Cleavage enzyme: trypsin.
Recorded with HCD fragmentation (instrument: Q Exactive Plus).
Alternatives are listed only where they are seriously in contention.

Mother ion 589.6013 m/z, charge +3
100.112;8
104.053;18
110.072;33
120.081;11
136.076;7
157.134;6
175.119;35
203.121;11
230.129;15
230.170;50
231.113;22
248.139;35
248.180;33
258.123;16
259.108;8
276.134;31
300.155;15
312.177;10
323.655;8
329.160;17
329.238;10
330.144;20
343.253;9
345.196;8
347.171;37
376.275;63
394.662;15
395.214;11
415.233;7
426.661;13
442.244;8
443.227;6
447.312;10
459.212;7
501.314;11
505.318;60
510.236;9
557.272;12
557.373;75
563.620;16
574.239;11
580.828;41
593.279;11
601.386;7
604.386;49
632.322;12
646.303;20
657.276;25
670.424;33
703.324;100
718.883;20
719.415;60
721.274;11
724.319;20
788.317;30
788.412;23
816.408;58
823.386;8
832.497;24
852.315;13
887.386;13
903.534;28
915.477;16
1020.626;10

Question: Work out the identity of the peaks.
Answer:
y1+: 175.119
y2+: 312.177
y3+: 459.212
y4+: 574.239
y5+: 721.274
y6+: 852.315
y6++: 426.661
b1+: 345.196
b3+: 646.303
b4+: 703.324
b5+: 816.408
b6+: 915.477
y3-CH4SO+: 395.214
y5-CH4SO+: 657.276
y6-CH4SO+: 788.317
y6-CH4SO++: 394.662
y7-CH4SO+: 887.386
a5+: 788.412
M immonium: 104.053
H immonium: 110.072
tag ion: 230.170

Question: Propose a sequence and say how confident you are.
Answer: [TMT6plex]-DWDGIVMM[Oxidation]DM[Oxidation]HR
Chance of being right: 95%

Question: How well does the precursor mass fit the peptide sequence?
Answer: Error in ppm: +1.8 (calculated m/z 589.6002).